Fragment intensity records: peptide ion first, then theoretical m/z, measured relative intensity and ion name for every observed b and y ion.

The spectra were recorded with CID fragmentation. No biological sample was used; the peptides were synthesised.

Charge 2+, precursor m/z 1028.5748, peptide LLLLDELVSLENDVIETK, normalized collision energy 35
340.259 (rel. int. 3.0) b3
377.203 (rel. int. 8.0) y3
453.344 (rel. int. 3.0) b4
490.287 (rel. int. 12.0) y4
530.780 (rel. int. 3.0) y9^2
568.370 (rel. int. 6.0) b5
574.296 (rel. int. 2.0) y10^2
589.356 (rel. int. 5.0) y5
623.830 (rel. int. 2.0) y11^2
680.372 (rel. int. 4.0) y12^2
697.413 (rel. int. 15.0) b6
704.383 (rel. int. 14.0) y6
744.893 (rel. int. 5.0) y13^2
802.407 (rel. int. 4.0) y14^2
810.497 (rel. int. 23.0) b7
818.425 (rel. int. 31.0) y7
858.949 (rel. int. 3.0) y15^2
909.566 (rel. int. 51.0) b8
915.491 (rel. int. 26.0) y16^2
947.468 (rel. int. 70.0) y8
972.033 (rel. int. 34.0) y17^2
996.598 (rel. int. 63.0) b9
1060.552 (rel. int. 27.0) y9
1109.682 (rel. int. 13.0) b10
1147.584 (rel. int. 100.0) y10
1238.724 (rel. int. 12.0) b11
1246.652 (rel. int. 26.0) y11
1352.767 (rel. int. 9.0) b12
1359.737 (rel. int. 8.0) y12
1467.794 (rel. int. 4.0) b13
1488.779 (rel. int. 5.0) y13
1566.863 (rel. int. 12.0) b14
1603.806 (rel. int. 4.0) y14
1679.947 (rel. int. 14.0) b15
1716.890 (rel. int. 3.0) y15
1808.989 (rel. int. 7.0) b16
1910.037 (rel. int. 5.0) b17

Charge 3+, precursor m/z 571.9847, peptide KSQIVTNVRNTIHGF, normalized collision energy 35
216.134 (rel. int. 3.0) b2
223.108 (rel. int. 4.0) y2
329.200 (rel. int. 2.0) b6^2
360.167 (rel. int. 15.0) y3
457.277 (rel. int. 2.0) b4
472.259 (rel. int. 2.0) y8^2
473.251 (rel. int. 2.0) y4
513.806 (rel. int. 2.0) b9^2
529.281 (rel. int. 3.0) y9^2
556.345 (rel. int. 7.0) b5
579.804 (rel. int. 3.0) y10^2
621.352 (rel. int. 9.0) b11^2
629.339 (rel. int. 13.0) y11^2
677.894 (rel. int. 63.0) b12^2
685.881 (rel. int. 16.0) y12^2
688.341 (rel. int. 2.0) y6
746.423 (rel. int. 29.0) b13^2
749.910 (rel. int. 18.0) y13^2
771.436 (rel. int. 2.0) b7
774.934 (rel. int. 4.0) b14^2
793.426 (rel. int. 100.0) y14^2
844.442 (rel. int. 2.0) y7
1158.601 (rel. int. 2.0) y10

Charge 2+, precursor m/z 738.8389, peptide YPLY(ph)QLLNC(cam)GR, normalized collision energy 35
232.140 (rel. int. 3.0) y2
261.123 (rel. int. 5.0) b2
310.153 (rel. int. 3.0) y5^2
374.207 (rel. int. 9.0) b3
392.171 (rel. int. 21.0) y3
506.214 (rel. int. 77.0) y4
552.239 (rel. int. 2.0) y8^2
608.781 (rel. int. 15.0) y9^2
617.237 (rel. int. 28.0) b4
619.298 (rel. int. 55.0) y5
657.307 (rel. int. 100.0) y10^2
732.382 (rel. int. 26.0) y6
745.296 (rel. int. 3.0) b5
858.380 (rel. int. 26.0) b6
860.441 (rel. int. 38.0) y7
971.464 (rel. int. 28.0) b7
1085.507 (rel. int. 14.0) b8
1103.470 (rel. int. 39.0) y8
1216.554 (rel. int. 28.0) y9
1245.537 (rel. int. 4.0) b9
1302.559 (rel. int. 3.0) b10
1313.607 (rel. int. 3.0) y10

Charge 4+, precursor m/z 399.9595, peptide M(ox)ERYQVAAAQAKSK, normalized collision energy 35
258.820 (rel. int. 13.0) y8^3
291.843 (rel. int. 8.7) y9^3
316.690 (rel. int. 21.7) y6^2
352.208 (rel. int. 39.1) y7^2
362.658 (rel. int. 52.2) b5^2
387.727 (rel. int. 100.0) y8^2
412.192 (rel. int. 17.4) b6^2
433.186 (rel. int. 13.0) b3
437.261 (rel. int. 60.9) y9^2
440.918 (rel. int. 30.4) y12^3
447.711 (rel. int. 8.7) b7^2
483.229 (rel. int. 4.3) b8^2
484.242 (rel. int. 30.4) b13^3
501.291 (rel. int. 4.3) y10^2
518.748 (rel. int. 4.3) b9^2
561.336 (rel. int. 4.3) y5
632.373 (rel. int. 13.0) y6
724.308 (rel. int. 8.7) b5
725.394 (rel. int. 4.3) y13^2

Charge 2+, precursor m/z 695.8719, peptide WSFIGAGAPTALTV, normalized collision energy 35
219.134 (rel. int. 7.0) y2
274.119 (rel. int. 1.0) b2
332.218 (rel. int. 2.0) y3
403.255 (rel. int. 9.0) y4
421.187 (rel. int. 6.0) b3
504.303 (rel. int. 1.0) y5
534.271 (rel. int. 25.0) b4
591.293 (rel. int. 5.0) b5
601.356 (rel. int. 100.0) y6
662.330 (rel. int. 44.0) b6
672.393 (rel. int. 20.0) y7
719.351 (rel. int. 12.0) b7
729.414 (rel. int. 48.0) y8
790.388 (rel. int. 73.0) b8
800.451 (rel. int. 5.0) y9
857.473 (rel. int. 46.0) y10
887.441 (rel. int. 2.0) b9
970.557 (rel. int. 7.0) y11
988.489 (rel. int. 6.0) b10
1059.526 (rel. int. 9.0) b11
1117.625 (rel. int. 3.0) y12
1172.610 (rel. int. 33.0) b12
1273.658 (rel. int. 3.0) b13

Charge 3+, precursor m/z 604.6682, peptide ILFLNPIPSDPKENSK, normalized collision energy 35
227.175 (rel. int. 7.0) b2
351.693 (rel. int. 5.0) y6^2
374.244 (rel. int. 6.0) b3
487.328 (rel. int. 3.0) b4
501.249 (rel. int. 13.0) y9^2
557.791 (rel. int. 2.0) y10^2
663.338 (rel. int. 27.0) y12^2
702.378 (rel. int. 4.0) y6
719.880 (rel. int. 20.0) y13^2
793.415 (rel. int. 100.0) y14^2
849.957 (rel. int. 5.0) y15^2
1001.490 (rel. int. 7.0) y9

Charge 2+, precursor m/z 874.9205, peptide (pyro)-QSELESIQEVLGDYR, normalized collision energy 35
328.114 (rel. int. 2.0) b3
338.182 (rel. int. 61.0) y2
441.198 (rel. int. 14.0) b4
453.209 (rel. int. 11.0) y3
510.231 (rel. int. 100.0) y4
570.241 (rel. int. 20.0) b5
623.315 (rel. int. 68.0) y5
654.825 (rel. int. 2.0) y11^2
657.273 (rel. int. 9.0) b6
711.367 (rel. int. 8.0) y12^2
722.383 (rel. int. 23.0) y6
770.357 (rel. int. 12.0) b7
775.888 (rel. int. 3.0) y13^2
819.404 (rel. int. 2.0) y14^2
851.426 (rel. int. 35.0) y7
898.415 (rel. int. 3.0) b8
979.484 (rel. int. 54.0) y8
1027.458 (rel. int. 26.0) b9
1092.568 (rel. int. 7.0) y9
1126.526 (rel. int. 79.0) b10
1179.600 (rel. int. 43.0) y10
1239.610 (rel. int. 86.0) b11
1296.632 (rel. int. 14.0) b12
1308.643 (rel. int. 9.0) y11
1411.659 (rel. int. 6.0) b13
1574.722 (rel. int. 12.0) b14

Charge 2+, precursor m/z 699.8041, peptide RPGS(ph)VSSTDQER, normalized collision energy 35
254.161 (rel. int. 100.0) b2
304.162 (rel. int. 1.0) y2
311.183 (rel. int. 2.0) b3
432.220 (rel. int. 52.0) y3
461.217 (rel. int. 1.0) y8^2
547.247 (rel. int. 4.0) y4
548.227 (rel. int. 2.0) b10^2
577.249 (rel. int. 3.0) b5
612.748 (rel. int. 2.0) b11^2
621.754 (rel. int. 10.0) y11^2
648.295 (rel. int. 3.0) y5
664.281 (rel. int. 8.0) b6
735.327 (rel. int. 8.0) y6
822.359 (rel. int. 23.0) y7
852.361 (rel. int. 3.0) b8
921.427 (rel. int. 15.0) y8
967.388 (rel. int. 13.0) b9
1088.426 (rel. int. 17.0) y9
1095.447 (rel. int. 2.0) b10
1145.447 (rel. int. 88.0) y10
1224.489 (rel. int. 2.0) b11
1242.500 (rel. int. 4.0) y11

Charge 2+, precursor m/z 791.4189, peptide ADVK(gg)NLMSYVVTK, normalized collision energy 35
248.160 (rel. int. 10.0) y2
286.140 (rel. int. 2.0) b3
347.229 (rel. int. 21.0) y3
414.220 (rel. int. 1.0) y7^2
446.297 (rel. int. 15.0) y4
470.762 (rel. int. 2.0) y8^2
528.278 (rel. int. 22.0) b4
609.361 (rel. int. 19.0) y5
618.308 (rel. int. 1.0) b10^2
642.321 (rel. int. 9.0) b5
648.853 (rel. int. 65.0) y10^2
667.842 (rel. int. 2.0) b11^2
696.393 (rel. int. 52.0) y6
698.387 (rel. int. 100.0) y11^2
718.366 (rel. int. 3.0) b12^2
755.405 (rel. int. 30.0) b6
827.433 (rel. int. 68.0) y7
886.445 (rel. int. 19.0) b7
940.517 (rel. int. 40.0) y8
973.477 (rel. int. 7.0) b8
1054.560 (rel. int. 98.0) y9
1136.541 (rel. int. 8.0) b9
1235.609 (rel. int. 20.0) b10
1296.698 (rel. int. 6.0) y10
1334.677 (rel. int. 20.0) b11
1435.725 (rel. int. 7.0) b12